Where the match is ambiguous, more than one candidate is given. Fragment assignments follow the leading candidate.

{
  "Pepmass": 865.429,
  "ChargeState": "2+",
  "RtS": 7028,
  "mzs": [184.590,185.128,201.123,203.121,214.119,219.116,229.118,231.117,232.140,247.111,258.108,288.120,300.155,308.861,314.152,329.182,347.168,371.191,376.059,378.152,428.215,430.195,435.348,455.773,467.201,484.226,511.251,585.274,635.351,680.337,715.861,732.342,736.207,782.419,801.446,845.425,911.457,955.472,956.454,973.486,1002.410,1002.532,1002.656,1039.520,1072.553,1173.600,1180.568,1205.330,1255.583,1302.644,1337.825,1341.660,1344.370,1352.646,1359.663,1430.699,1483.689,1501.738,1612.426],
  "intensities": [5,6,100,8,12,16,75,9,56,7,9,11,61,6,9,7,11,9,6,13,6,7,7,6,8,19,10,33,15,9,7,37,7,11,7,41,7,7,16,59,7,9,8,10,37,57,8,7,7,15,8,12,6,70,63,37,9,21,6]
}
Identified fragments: y2 at 232.140 | y3 at 347.168 | y4 at 484.226 | y5 at 585.274 | y6 at 732.342 | y7 at 845.425 | y8 at 973.486 | y9 at 1072.553 | y10 at 1173.600 | y11 at 1302.644 | y12 at 1359.663 | y12^2+ at 680.337 | y13 at 1430.699 | y13^2+ at 715.861 | y14 at 1501.738 | b2 at 229.118 | b3 at 300.155 | b4 at 371.191 | b5 at 428.215 | y4-NH3 at 467.201 | y8-H2O at 955.472 | y8-NH3 at 956.454 | y12-H2O at 1341.660 | a2 at 201.123 | IA internal at 185.128 | AGE internal at 258.108 | GET internal at 288.120 | TVQ internal at 329.182
Interpretation: DIAAGETVQLFTHDGR
How sure: confident, 99%
Share of listed intensity explained: 72%
Observed mass: 1728.843 Da
Probably co-isolated: M[Oxidation]VMPSEQEFPYTVR (2+, m/z 865.40): b2 at 247.111 | b3 at 378.152 | y5 at 635.351 | y6 at 782.419 | y7 at 911.457 | y8 at 1039.520 | y11 at 1352.646 | y12 at 1483.689

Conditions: In terms of species, the sample is from Chlorobaculum tepidum TLS. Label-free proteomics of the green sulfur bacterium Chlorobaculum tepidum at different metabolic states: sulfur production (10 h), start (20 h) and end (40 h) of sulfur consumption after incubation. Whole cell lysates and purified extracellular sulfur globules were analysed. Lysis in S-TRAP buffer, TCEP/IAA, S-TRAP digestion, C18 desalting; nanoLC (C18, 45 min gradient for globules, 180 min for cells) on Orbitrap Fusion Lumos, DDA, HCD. Recorded for this sample: material: whole cell lysate; time: 20 hours post incubation. Digested with trypsin. The technique used to fragment the peptides was HCD.